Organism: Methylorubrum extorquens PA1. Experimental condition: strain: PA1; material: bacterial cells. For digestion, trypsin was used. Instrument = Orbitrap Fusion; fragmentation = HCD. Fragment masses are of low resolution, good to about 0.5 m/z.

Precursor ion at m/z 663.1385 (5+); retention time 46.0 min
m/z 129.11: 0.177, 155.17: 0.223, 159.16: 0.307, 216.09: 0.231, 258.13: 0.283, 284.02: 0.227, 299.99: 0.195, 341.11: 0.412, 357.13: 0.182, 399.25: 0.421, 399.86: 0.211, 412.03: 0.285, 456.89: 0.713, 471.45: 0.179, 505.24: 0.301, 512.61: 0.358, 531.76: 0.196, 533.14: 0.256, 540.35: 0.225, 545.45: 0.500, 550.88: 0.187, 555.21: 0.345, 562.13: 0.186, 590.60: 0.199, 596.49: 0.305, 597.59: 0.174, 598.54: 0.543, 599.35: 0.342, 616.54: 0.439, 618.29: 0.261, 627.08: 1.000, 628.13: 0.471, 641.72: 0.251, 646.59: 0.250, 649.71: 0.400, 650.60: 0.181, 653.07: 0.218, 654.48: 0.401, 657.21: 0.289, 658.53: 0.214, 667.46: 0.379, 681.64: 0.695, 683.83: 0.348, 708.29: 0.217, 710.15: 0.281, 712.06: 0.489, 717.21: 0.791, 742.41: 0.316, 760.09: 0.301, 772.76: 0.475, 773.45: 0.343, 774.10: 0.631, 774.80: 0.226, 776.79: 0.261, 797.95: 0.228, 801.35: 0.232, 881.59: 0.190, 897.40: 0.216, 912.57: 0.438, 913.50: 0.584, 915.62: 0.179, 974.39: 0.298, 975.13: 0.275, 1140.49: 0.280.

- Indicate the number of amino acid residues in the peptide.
  It contains 35 residues.

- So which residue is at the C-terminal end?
  Residue: arginine (R).

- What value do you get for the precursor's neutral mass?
  3310.656 Da. Working: subtract the proton mass 1.00728 from the m/z, then multiply by 5.

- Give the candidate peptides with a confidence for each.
  AGKAPSTDSPHAALGALSQEGIGPGEPSAADAKPR
Posterior probability: 0.99

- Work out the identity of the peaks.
  y13^2+ (627.08); b16^2+ (717.21); b10^2+ or y9^2+ (456.89); b15^2+ (681.64); y12^2+ (598.54); b18^3+ (545.45); y15^2+ (712.06); y9 or b10 (912.57); b17^2+ (773.45); b13^2+ or b7-NH3 (596.49); b21^2+ (974.39); y16^2+ (776.79); b14^2+ (653.07); y4 (471.45); b2 (129.11)